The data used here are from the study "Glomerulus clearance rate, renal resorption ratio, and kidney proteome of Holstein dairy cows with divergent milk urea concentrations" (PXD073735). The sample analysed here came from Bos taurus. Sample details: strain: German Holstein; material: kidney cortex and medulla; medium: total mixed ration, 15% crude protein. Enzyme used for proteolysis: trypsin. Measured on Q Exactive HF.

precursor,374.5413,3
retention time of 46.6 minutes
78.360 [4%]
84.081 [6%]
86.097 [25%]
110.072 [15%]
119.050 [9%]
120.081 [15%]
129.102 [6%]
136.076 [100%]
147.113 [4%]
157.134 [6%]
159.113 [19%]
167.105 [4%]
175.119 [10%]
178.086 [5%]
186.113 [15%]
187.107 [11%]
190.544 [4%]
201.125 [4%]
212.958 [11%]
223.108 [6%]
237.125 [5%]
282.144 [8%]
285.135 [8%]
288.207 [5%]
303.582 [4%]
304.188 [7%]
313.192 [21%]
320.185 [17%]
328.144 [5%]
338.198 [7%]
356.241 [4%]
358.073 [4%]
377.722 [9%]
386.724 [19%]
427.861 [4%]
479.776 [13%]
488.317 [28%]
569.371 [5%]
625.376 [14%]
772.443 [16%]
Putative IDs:
- YSVFHSLIR (99%)
Modified residues: none; Monoisotopic mass: 1120.6029 Da; Mass error: -0.8 ppm; Explained intensity: 74%; Backbone bonds with an ion: 5 of 8; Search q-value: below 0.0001; From protein: Cyclin-G-associated kinase (GAK, F1MIB2); Location: 285-293; Species: Bos taurus; Measured neutral mass: 1120.602 Da; Order not fixed by the main ion series: S2-V3, S6-I8
Peak identities:
78.360 [4%] = n/a
84.081 [6%] = n/a
86.097 [25%] = Imm-L/I
110.072 [15%] = Imm-H
119.050 [9%] = n/a
120.081 [15%] = Imm-F
129.102 [6%] = n/a
136.076 [100%] = Imm-Y
147.113 [4%] = n/a
157.134 [6%] = n/a
159.113 [19%] = int(SV-CO)
167.105 [4%] = n/a
175.119 [10%] = y(1)+
178.086 [5%] = n/a
186.113 [15%] = n/a
187.107 [11%] = int(SV)
190.544 [4%] = n/a
201.125 [4%] = int(SL)
212.958 [11%] = n/a
223.108 [6%] = a(2)+
237.125 [5%] = n/a
282.144 [8%] = n/a
285.135 [8%] = int(FH)
288.207 [5%] = n/a
303.582 [4%] = n/a
304.188 [7%] = y(5)-H2O++
313.192 [21%] = y(5)++
320.185 [17%] = y(8)+++
328.144 [5%] = n/a
338.198 [7%] = n/a
356.241 [4%] = n/a
358.073 [4%] = n/a
377.722 [9%] = y(6)-H2O++
386.724 [19%] = y(6)++
427.861 [4%] = n/a
479.776 [13%] = y(8)++
488.317 [28%] = y(4)+
569.371 [5%] = n/a
625.376 [14%] = y(5)+
772.443 [16%] = y(6)+